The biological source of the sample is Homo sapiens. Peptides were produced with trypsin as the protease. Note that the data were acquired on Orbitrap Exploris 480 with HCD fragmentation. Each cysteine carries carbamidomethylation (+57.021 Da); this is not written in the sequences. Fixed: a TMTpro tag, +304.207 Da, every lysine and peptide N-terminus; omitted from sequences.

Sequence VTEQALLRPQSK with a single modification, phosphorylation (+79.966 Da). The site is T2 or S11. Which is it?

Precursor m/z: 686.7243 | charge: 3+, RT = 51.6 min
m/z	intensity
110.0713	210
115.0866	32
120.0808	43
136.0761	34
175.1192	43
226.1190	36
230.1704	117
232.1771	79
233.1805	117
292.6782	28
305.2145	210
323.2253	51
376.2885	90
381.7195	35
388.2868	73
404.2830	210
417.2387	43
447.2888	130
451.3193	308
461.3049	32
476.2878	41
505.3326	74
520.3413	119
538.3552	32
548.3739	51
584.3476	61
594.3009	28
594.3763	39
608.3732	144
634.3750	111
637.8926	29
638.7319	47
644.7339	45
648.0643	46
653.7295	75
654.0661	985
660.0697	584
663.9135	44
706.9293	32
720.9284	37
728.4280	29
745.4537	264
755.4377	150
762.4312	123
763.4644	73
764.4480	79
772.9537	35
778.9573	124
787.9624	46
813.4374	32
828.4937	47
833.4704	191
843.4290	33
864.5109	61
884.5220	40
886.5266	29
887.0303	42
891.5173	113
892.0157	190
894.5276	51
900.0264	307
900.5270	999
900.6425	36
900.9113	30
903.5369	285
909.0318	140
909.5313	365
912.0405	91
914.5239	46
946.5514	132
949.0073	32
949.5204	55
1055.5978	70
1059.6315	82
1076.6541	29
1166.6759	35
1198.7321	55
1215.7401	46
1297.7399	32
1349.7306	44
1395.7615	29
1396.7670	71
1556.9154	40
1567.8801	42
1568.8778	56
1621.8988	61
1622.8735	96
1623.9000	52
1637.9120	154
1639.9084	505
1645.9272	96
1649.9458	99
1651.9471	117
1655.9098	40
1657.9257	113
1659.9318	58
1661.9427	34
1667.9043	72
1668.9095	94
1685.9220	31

b8++ at 608.3732, b5 at 833.4704 and b6 at 946.5514 will fit S11 but will not fit T2. Localized to S11: VTEQALLRPQS(+79.97)K.

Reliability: firm, 99%
Fragment assignments:
precursor-H3PO4+++: 654.0661
y1: 451.3193
y4-H3PO4: 745.4537
cleaved tag: 305.2145
b1: 404.2830
b5: 833.4704
b11-H3PO4++: 755.4377
b8++: 608.3732
b6: 946.5514
y11-H3PO4++: 778.9573
b4: 762.4312
y2-H3PO4: 520.3413
b3: 634.3750
a1: 376.2885
b7: 1059.6315
b2: 505.3326
b8: 1215.7401
y9-H3PO4++: 663.9135
y11-H3PO4: 1556.9154
b10++: 720.9284
y4: 843.4290
y10-H3PO4++: 728.4280